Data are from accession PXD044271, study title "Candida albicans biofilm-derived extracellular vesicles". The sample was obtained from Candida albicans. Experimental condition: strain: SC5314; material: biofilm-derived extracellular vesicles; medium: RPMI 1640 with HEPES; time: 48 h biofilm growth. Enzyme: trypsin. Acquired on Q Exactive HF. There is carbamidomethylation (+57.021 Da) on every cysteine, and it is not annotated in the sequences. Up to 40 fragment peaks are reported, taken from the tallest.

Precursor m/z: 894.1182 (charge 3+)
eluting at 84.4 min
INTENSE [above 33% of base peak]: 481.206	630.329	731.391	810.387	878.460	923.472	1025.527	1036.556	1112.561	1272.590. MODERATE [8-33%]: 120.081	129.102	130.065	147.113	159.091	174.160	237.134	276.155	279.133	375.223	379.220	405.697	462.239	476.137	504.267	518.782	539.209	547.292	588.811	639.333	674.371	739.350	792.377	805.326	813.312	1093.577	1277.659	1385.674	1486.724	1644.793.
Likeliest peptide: VHSGATWAILGTTLCSFFGGLEVEK
Posterior probability: 0.99
Monoisotopic mass: 2679.3367 Da; Error: -1.5 ppm; Intensity explained: 81%; Backbone bonds with an ion: 18 of 24; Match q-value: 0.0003; Stretches of unproven order: V1-H2, S3-W7, G20-L21
Fragment assignments:
147.113,y1
276.155,y2
375.223,y3
504.267,y4
674.371,y6
731.391,y7
878.460,y8
1025.527,y9
1112.561,y10
1272.590,y11
1385.674,y12
1486.724,y13
1644.793,y15
237.134,b2
739.350,b7
810.387,b8
405.697,b8^2+
923.472,b9
462.239,b9^2+
1036.556,b10
518.782,b10^2+
1093.577,b11
547.292,b11^2+
129.102,y1-H2O
792.377,b8-H2O
588.811,b12-H2O^2+
1277.659,b13-H2O
639.333,b13-H2O^2+
120.081,imm(F)
159.091,imm(W)